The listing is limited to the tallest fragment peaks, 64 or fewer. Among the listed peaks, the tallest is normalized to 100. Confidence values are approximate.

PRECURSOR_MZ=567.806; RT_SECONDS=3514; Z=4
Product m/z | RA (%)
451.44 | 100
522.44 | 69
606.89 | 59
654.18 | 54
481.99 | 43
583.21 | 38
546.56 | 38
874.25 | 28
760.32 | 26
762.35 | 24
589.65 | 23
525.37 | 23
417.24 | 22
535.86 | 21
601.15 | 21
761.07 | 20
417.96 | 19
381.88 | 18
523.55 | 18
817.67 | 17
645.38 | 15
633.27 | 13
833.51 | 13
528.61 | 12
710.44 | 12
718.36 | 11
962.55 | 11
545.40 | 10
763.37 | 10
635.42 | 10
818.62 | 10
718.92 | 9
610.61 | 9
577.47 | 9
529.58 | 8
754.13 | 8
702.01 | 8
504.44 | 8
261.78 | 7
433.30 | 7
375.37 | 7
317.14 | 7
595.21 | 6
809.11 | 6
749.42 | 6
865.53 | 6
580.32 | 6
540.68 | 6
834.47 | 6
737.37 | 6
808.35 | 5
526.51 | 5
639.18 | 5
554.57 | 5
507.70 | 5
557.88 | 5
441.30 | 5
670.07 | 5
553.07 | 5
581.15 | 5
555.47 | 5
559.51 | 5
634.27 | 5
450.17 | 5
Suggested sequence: (tmtpro)-QAEEAEEQSNVNLAK(tmtpro), very strong, 99%
Modifications: a TMTpro tag on the N-terminus and a TMTpro tag on K15; Chemical formula: C83[13C]14H160N22[15N]4O35; Explained intensity: 59%; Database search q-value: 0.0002; Neutral mass: 2267.195 Da
Fragment assignments: 451.44 y1+ | 522.44 y2+ | 654.18 y9++ or b9++ | 481.99 y6++ or b6++ | 546.56 b7++ | 874.25 b13++ or y13-H2O++ | 760.32 b11++ | 762.35 b4+ | 589.65 y8++ | 525.37 y7++ | 523.55 y2+ 13C | 817.67 b12++ | 633.27 b3+ | 833.51 b5+ | 718.36 y10++ | 962.55 b6+ or y6+ | 763.37 b4+ 13C | 635.42 y3+ | 610.61 b8++ | 754.13 y11++ | 702.01 b10-H2O++ | 261.78 y2++ | 433.30 b1+ | 375.37 y4++ | 749.42 y4+ | 834.47 b5+ 13C | 634.27 b3+ 13C

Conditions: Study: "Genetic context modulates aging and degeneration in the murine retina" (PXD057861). Sample source (organism): Mus musculus. Experimental condition: material: retina; mixed conditions: nine mouse strains at 4, 12 and 18 months, both sexes, plus pooled carrier channel. Cleavage enzyme: trypsin. MS/MS on Orbitrap Eclipse, fragmentation by CID. Low-resolution MS/MS; allow 0.5 m/z on fragment masses.